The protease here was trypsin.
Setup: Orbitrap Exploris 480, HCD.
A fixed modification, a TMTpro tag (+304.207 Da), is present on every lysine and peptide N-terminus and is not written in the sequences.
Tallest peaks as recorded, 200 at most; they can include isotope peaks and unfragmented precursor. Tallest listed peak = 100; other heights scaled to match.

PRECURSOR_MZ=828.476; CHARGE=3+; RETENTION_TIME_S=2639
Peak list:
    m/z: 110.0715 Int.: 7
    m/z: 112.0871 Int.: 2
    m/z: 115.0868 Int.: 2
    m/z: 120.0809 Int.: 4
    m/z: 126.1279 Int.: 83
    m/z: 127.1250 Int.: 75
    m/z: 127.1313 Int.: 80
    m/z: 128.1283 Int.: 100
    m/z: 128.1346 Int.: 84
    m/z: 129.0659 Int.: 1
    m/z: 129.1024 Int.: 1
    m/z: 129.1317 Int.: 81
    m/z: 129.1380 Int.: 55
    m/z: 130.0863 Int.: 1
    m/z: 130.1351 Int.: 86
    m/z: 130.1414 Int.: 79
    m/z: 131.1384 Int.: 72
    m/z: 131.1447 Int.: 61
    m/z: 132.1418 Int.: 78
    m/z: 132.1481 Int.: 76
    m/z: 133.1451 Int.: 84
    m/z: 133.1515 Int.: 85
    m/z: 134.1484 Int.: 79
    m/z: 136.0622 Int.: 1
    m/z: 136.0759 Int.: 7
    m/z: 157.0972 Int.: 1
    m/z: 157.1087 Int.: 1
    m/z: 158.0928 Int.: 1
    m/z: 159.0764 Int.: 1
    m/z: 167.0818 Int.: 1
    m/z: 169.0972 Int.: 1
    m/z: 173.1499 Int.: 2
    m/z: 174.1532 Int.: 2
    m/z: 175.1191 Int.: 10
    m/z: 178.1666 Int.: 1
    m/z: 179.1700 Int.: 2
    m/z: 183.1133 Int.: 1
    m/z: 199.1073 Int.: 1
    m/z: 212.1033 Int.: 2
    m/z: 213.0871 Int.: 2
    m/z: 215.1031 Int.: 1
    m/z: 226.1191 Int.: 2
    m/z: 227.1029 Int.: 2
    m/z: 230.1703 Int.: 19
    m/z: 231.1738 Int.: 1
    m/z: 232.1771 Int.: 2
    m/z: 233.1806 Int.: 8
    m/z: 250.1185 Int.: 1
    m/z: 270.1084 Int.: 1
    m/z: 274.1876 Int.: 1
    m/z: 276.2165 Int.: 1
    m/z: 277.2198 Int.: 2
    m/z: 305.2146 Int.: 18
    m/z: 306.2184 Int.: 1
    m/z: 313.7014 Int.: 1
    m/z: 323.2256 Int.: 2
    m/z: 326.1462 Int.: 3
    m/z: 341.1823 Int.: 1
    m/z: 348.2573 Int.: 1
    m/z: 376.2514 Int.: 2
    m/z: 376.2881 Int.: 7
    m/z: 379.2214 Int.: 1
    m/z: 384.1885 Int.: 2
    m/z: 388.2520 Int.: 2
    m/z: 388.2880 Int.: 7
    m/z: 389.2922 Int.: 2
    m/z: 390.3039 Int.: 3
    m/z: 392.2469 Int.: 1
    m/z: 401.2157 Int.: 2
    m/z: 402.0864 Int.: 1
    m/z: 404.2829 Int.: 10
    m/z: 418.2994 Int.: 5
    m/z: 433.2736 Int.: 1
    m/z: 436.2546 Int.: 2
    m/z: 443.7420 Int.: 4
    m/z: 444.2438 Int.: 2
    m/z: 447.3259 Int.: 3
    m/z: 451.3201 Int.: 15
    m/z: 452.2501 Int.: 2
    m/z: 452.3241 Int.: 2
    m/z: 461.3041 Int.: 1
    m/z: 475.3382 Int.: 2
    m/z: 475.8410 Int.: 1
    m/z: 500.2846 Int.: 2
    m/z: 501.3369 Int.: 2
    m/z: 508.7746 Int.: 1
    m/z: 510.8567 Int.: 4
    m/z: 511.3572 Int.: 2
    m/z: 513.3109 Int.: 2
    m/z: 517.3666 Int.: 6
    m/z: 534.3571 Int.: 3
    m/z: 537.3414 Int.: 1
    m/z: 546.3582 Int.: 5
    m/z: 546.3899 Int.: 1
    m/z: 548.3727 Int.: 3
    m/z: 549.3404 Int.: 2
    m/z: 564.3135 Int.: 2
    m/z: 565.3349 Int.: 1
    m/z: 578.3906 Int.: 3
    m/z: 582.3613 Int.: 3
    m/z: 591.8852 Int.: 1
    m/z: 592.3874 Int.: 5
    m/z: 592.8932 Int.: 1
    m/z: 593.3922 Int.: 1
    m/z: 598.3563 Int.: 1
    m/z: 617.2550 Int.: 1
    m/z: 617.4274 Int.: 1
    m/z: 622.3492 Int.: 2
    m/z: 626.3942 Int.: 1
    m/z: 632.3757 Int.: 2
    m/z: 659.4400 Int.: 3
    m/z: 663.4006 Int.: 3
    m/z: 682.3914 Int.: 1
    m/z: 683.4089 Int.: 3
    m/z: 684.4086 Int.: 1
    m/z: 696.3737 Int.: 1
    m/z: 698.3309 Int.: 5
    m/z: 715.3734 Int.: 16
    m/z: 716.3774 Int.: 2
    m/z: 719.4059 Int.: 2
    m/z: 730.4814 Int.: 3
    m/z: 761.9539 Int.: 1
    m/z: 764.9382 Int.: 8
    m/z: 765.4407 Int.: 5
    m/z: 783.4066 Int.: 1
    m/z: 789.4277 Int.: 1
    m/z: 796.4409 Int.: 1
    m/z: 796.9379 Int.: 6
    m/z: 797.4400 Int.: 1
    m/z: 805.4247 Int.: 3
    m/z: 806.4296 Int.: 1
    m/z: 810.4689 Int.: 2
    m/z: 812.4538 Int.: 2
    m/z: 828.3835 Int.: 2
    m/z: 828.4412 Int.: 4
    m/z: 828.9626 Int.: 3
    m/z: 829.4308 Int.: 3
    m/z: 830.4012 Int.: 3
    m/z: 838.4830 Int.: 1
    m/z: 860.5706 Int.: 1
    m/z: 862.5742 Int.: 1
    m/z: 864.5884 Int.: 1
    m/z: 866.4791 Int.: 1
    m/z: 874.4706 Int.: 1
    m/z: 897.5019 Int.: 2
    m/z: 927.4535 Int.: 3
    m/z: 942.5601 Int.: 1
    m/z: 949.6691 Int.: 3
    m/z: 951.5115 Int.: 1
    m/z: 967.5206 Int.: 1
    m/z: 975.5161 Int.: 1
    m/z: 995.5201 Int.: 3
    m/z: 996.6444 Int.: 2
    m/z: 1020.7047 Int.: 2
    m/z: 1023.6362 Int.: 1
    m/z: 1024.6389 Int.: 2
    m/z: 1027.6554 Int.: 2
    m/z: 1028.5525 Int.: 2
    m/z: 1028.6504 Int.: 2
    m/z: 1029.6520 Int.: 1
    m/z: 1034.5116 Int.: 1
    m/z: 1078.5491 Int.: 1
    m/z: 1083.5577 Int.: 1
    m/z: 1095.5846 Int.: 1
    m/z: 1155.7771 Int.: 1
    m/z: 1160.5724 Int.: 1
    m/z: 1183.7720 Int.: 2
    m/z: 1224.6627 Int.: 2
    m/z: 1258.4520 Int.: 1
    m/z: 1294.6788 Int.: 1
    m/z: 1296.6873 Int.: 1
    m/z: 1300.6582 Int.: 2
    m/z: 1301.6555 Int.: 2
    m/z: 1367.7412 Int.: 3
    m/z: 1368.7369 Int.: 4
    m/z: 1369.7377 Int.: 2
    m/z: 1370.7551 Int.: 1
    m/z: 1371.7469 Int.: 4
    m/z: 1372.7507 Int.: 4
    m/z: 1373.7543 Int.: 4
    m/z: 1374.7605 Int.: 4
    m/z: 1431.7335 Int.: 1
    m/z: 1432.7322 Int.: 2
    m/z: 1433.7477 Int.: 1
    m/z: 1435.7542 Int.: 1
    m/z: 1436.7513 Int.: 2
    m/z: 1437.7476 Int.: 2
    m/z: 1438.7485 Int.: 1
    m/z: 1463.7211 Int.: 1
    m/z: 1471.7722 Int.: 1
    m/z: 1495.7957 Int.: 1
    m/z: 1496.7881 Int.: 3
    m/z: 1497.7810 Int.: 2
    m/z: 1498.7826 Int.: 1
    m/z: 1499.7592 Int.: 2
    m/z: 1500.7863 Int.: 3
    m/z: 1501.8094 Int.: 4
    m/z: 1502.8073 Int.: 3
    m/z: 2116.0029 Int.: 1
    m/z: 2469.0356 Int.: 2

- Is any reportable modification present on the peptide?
  The answer is no.

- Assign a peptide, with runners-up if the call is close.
  VLKAYPNNYETMK [confident, 99%]

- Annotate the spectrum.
  451.3201  y1
582.3613  y2
683.4089  y3
812.4538  y4
975.5161  y5
1300.6582  y8
1463.7211  y9
404.2829  b1
517.3666  b2
949.6691  b3
475.3382  b3++
1020.7047  b4
510.8567  b4++
1183.7720  b5
592.3874  b5++
565.3349  y2-NH3
376.2881  a1
1155.7771  a5
326.1462  internal PNN
617.4274  internal LKA
136.0759  Imm-Y
305.2146  whole tag
126.1279  tag reporter
127.1250  tag reporter
127.1313  tag reporter
128.1283  tag reporter
128.1346  tag reporter
129.1317  tag reporter
129.1380  tag reporter
130.1351  tag reporter
130.1414  tag reporter
131.1384  tag reporter
131.1447  tag reporter
132.1418  tag reporter
132.1481  tag reporter
133.1451  tag reporter
133.1515  tag reporter
134.1484  tag reporter
306.2184  whole tag iso1
452.3241  y1 iso1
475.8410  b3++ iso1
511.3572  b4++ iso1
592.8932  b5++ iso1
593.3922  b5++ iso2
684.4086  y3 iso1
1301.6555  y8 iso1

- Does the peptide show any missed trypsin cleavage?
  It contains 1, located after K3.

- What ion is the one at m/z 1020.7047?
  The ion b4 accounts for m/z 1020.7047: the first 4 residues (VLKA), charge 1+.

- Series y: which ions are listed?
  y1, y2, y3, y4, y5, y8 and y9.

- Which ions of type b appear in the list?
  b1, b2, b3, b4 and b5.